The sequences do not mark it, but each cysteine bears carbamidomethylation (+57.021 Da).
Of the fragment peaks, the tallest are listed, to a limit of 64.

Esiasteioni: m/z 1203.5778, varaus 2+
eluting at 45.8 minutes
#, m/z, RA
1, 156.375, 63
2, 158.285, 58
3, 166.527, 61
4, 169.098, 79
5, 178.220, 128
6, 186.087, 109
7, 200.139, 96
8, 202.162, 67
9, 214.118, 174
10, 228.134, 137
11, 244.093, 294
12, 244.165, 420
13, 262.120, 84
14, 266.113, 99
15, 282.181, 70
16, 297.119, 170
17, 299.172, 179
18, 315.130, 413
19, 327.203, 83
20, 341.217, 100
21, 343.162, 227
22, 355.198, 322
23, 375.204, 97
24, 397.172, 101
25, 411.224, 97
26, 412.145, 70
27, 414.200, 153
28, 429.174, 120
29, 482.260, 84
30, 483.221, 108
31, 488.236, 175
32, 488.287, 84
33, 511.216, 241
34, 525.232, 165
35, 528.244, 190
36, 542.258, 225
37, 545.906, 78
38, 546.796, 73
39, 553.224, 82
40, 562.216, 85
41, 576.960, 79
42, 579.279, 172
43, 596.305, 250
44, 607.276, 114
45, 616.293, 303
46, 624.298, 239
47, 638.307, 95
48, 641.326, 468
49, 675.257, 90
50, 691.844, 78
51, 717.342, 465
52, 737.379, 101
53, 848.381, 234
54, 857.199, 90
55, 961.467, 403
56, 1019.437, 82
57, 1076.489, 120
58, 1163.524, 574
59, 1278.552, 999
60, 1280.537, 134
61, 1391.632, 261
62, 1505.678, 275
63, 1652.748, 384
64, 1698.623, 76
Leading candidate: VNEANLIFNIDSDLMTGADEPK (0.99)
Chemical formula: C103H164N26O38S; Explained intensity: 74%; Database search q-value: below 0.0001; From protein: Hypothetical lipoprotein (Fjoh_0823, A5FLQ8); Observed mass: 2405.141 Da; Stretches of unproven order: V1-N2, G17-A18, D19-E20, P21-K22
Annotated peaks:
m/z 244.165: y2
m/z 488.236: y4
m/z 616.293: y6
m/z 717.342: y7
m/z 848.381: y8
m/z 961.467: y9
m/z 1076.489: y10
m/z 1163.524: y11
m/z 1278.552: y12
m/z 1391.632: y13
m/z 1505.678: y14
m/z 1652.748: y15
m/z 214.118: b2
m/z 343.162: b3
m/z 414.200: b4
m/z 528.244: b5
m/z 641.326: b6
m/z 355.198: y3-18
m/z 397.172: b4-17
m/z 511.216: b5-17
m/z 624.298: b6-17
m/z 737.379: b7-17
m/z 186.087: internal AN
m/z 200.139: internal NL-28
m/z 228.134: internal NL
m/z 244.093: internal NE
m/z 262.120: internal FN
m/z 297.119: internal NEA-18
m/z 299.172: internal ANL
m/z 315.130: internal NEA
m/z 341.217: internal NLI
m/z 375.204: internal IFN
m/z 429.174: internal NEAN
m/z 488.287: internal NLIF

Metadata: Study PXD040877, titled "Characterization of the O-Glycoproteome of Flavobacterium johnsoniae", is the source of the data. The sample was obtained from Flavobacterium johnsoniae UW101. Cleaved with trypsin. Acquisition was done on Orbitrap Fusion Lumos.